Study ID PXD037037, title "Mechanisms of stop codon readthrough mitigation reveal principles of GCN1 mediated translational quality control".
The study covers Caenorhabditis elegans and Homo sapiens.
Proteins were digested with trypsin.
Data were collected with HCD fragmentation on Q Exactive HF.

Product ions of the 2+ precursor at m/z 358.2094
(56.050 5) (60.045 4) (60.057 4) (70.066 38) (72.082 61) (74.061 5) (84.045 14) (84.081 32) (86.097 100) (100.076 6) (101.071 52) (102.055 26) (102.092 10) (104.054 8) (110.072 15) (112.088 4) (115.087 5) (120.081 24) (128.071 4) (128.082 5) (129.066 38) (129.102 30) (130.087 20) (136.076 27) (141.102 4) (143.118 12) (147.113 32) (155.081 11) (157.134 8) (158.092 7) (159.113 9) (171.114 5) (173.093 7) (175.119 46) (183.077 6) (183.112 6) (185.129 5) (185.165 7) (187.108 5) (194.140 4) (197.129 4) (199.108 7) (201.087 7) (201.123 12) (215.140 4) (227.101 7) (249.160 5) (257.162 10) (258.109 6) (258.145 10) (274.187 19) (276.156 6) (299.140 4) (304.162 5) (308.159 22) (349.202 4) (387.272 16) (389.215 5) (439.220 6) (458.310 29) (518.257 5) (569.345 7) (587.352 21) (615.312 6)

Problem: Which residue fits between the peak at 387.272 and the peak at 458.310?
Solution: Observed difference: 71.038. Matching residue: alanine (A). Residue mass: 71.037.

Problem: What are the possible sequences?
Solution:
* GAEAIVR (prob. 0.95)

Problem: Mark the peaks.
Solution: 72.08 is Imm-V | 84.05 is Imm-E-H2O | 86.10 is Imm-L/I | 101.07 is a2 | 102.06 is Imm-E | 112.09 is Imm-R-NH3 | 129.07 is b2 | 157.13 is int. AI-CO | 158.09 is y1-NH3 | 173.09 is int. AE-CO | 175.12 is y1 | 183.08 is int. AE-H2O | 185.13 is int. AI | 201.09 is int. AE | 257.16 is y2-NH3 | 258.11 is b3 | 274.19 is y2 | 349.20 is parent-H2O^2 | 387.27 is y3 | 458.31 is y4 | 569.35 is y5-H2O | 587.35 is y5

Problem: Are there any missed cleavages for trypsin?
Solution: No missed cleavages.

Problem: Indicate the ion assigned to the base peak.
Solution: The peak at m/z 86.097 is assigned to Imm-L/I, which represents the immonium ion of leucine or isoleucine.

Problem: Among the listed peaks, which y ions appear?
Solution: y1, y2, y3, y4 and y5.

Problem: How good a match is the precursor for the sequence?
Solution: m/z calculated: 358.2085. Resulting error: +2.5 ppm.